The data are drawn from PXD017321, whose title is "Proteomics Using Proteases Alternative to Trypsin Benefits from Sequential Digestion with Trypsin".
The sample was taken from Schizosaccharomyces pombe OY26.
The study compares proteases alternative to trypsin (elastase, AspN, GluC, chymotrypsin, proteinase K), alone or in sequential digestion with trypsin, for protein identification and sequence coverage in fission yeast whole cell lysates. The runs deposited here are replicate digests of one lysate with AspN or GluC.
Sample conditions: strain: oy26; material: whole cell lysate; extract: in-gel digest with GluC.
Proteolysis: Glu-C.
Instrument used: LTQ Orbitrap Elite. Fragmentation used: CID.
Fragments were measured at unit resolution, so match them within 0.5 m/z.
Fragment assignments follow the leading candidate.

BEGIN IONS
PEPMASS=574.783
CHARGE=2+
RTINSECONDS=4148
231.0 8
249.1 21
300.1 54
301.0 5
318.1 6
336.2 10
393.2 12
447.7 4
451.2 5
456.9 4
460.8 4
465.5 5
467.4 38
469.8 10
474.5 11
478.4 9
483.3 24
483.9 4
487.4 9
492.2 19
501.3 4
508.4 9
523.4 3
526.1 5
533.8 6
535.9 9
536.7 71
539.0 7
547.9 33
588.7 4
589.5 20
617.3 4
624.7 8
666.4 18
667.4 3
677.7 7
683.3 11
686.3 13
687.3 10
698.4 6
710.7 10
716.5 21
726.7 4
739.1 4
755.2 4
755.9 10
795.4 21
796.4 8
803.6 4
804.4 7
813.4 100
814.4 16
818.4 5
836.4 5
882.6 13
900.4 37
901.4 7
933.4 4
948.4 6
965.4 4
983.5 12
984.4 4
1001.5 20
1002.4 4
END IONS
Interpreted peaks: 231.0 y2-H2O, 249.1 y2, 318.1 y3-H2O, 336.2 y3, 451.2 b4, 483.3 y4, 666.4 b6, 667.4 b6 M+1, 698.4 y6, 795.4 b7-H2O, 813.4 b7, 814.4 b7 M+1, 818.4 y7-NH3, 900.4 b8, 901.4 b8 M+1, 948.4 y8, 983.5 b9-H2O, 1001.5 b9, 1002.4 b9 M+1
Possible sequences: {"SLLHNTFSTE": "99%"}
Chemical formula: C50H77N13O18
Matched intensity: 39%
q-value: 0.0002
From protein: Ornithine aminotransferase car2 (car2, Q9P7L5)
Position in protein: 5-14
Protein's organism: Schizosaccharomyces pombe
Residues whose order the peaks leave open: S1-L2, L3-H4, N5-T6